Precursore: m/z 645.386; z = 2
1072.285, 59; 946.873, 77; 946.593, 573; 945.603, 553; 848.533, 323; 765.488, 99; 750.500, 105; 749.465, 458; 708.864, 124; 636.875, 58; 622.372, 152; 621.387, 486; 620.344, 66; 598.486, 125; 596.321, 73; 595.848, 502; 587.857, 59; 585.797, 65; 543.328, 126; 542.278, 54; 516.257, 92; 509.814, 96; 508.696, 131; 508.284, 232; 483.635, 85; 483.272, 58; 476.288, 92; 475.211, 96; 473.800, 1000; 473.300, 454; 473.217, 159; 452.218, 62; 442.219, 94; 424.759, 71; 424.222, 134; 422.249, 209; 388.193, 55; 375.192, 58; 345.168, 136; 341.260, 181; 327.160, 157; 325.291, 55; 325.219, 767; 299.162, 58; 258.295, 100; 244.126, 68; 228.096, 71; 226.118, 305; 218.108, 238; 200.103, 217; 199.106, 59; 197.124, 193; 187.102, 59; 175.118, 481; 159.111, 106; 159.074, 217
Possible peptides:
- VSGTPVKLSFVR (confident, 99%)
Elemental formula: C59H100N16O16 | Explained intensity: 62% | Bond coverage: 9 of 11 | Observed mass: 1288.757 Da | Stretches of unproven order: S9-V11
Assignments: 159.074 int GT, 159.111 a2, 175.118 y1, 187.102 b2, 197.124 int PV, 199.106 int TP, 226.118 b3-H2O, 244.126 b3, 325.219 int PVK, 327.160 b4-H2O, 345.168 b4, 424.222 b5-H2O, 424.759 y7 2+, 442.219 b5, 473.300 y8 2+, 476.288 int KLSF, 508.284 y4, 543.328 y10-H2O 2+, 595.848 y11 2+, 621.387 y5, 636.875 precursor-NH3 2+, 749.465 y6, 848.533 y7, 945.603 y8, 946.593 y8 isotope

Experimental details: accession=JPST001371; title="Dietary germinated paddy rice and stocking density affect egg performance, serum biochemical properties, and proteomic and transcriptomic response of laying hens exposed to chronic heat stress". Taxon: Gallus gallus. Serum proteins reduced with DTT, alkylated with iodoacetamide, trypsin-digested; nanoLC on C18 (30 min gradient) coupled to Bruker impact II Q-TOF, positive-mode CID MS/MS; each sample injected in triplicate. Conditions of this sample: strain: Hy-line Brown; material: serum; heat stress: chronic cyclic 27-35 °C; method: nanoLC-MS/MS Q-TOF positive mode. Digestion protease: trypsin.